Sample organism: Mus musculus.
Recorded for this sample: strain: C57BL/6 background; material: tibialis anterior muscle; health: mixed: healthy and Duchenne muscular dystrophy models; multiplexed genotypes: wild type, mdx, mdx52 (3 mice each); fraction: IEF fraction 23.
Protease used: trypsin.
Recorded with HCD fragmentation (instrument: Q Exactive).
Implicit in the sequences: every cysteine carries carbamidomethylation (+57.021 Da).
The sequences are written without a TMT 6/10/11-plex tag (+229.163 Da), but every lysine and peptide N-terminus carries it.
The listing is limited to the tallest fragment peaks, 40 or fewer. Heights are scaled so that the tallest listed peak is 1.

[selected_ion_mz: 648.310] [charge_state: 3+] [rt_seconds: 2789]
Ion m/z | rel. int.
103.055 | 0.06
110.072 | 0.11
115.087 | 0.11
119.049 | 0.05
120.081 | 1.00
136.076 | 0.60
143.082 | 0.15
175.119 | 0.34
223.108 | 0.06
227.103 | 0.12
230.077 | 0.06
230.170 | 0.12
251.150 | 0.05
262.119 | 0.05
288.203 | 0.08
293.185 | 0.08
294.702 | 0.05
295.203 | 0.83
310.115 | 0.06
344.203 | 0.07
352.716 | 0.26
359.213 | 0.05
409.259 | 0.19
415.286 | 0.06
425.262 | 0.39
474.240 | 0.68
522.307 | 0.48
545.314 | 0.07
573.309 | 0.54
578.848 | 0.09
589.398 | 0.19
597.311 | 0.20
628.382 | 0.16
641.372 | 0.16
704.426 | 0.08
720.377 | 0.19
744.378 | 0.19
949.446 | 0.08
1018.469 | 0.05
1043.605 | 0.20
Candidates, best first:
* EDVFNDSYFGDHLR (99%)
Molecular formula: C84[13C]4H124N21[15N]O28; Monoisotopic mass: 1941.9060 Da; Cleavages seen: 10 of 13; Source protein: Alpha-protein kinase 2 (Alpk2, Q91ZB0); Position in protein: 1875-1888; Species: Mus musculus; Neutral mass: 1941.908 Da; Order taken from the database: N5-D6, S7-Y8, G10-D11
Peak assignments: imm. H 110.072 | imm. F 120.081 | imm. Y 136.076 | y1 175.119 | int. ND 230.077 | whole tag 230.170 | int. HL 251.150 | int. FN 262.119 | y2 288.203 | int. GDH 310.115 | b1 359.213 | y3 425.262 | b2 474.240 | a3 545.314 | b3 573.309 | y5 597.311 | b4 720.377 | y6 744.378 | b6 949.446 | b7-H2O 1018.469